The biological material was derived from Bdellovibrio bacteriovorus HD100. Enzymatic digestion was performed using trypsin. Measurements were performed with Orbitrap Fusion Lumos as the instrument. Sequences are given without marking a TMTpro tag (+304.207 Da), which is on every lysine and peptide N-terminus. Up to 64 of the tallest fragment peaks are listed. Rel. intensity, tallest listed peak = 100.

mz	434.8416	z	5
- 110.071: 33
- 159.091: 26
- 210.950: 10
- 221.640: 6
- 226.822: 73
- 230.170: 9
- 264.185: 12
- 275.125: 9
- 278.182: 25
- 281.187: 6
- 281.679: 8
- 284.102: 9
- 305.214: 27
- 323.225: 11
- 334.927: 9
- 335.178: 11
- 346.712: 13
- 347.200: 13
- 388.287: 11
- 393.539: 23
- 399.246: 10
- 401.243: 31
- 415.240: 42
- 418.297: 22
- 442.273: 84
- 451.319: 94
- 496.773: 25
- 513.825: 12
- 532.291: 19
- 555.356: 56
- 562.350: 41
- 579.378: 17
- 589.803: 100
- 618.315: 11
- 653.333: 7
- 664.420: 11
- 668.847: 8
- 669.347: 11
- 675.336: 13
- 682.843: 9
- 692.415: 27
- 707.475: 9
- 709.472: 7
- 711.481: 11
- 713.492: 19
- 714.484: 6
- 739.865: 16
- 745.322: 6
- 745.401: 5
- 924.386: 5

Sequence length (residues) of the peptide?
Peptide length = 12 residues.

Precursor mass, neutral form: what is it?
Taking the proton mass 1.00728 off the m/z and then multiplying by 5 gives 2169.172 Da.

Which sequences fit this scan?
IHHHYADWNLQK
Assignment confidence: very high, 99%
Other candidates: none close

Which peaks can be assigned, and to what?
110.071	immonium H
159.091	immonium W
275.125	internal-HH
278.182	b2^2
281.679	y2-17^2
305.214	tag ion
346.712	b3^2
393.539	b7^3
415.240	b4^2
418.297	b1
451.319	y1
496.773	b5^2
532.291	b6^2
555.356	b2
562.350	y2-17
579.378	y2
589.803	b7^2
664.420	a3
682.843	b8^2
692.415	b3
739.865	b9^2

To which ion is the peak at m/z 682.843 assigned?
Ion: b8^2. m/z: 682.843. Corresponds to the first 8 residues (IHHHYADW), charge 2+.

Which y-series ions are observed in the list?
y1 and y2.

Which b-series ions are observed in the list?
b1, b2, b3, b4, b5, b6, b7, b8 and b9.